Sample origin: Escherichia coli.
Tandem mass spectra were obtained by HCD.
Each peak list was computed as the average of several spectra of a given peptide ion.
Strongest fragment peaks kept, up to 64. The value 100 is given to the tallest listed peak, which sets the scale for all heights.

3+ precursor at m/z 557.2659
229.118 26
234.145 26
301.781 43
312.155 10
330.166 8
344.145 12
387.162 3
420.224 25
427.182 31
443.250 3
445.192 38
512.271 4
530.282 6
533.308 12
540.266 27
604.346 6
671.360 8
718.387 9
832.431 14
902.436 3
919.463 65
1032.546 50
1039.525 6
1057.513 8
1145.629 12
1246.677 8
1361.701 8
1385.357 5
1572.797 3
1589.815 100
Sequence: DIDT(+79.97)LISNNALWSK 70% or DIDTLIS(+79.97)NNALWSK 30%
From protein: Carbonic anhydrase 2 (can, P61517)
Residues: 3-16
Fragment matches (best match): 234.15 (y2), 420.22 (y3), 533.31 (y4), 604.35 (y5), 718.39 (y6), 832.43 (y7), 919.46 (y8), 1032.55 (y9), 1145.63 (y10), 229.12 (b2), 344.15 (b3), 902.44 (y8-NH3), 427.18 (b4-H3PO4), 540.27 (b5-H3PO4), 387.16 (int. SNNA)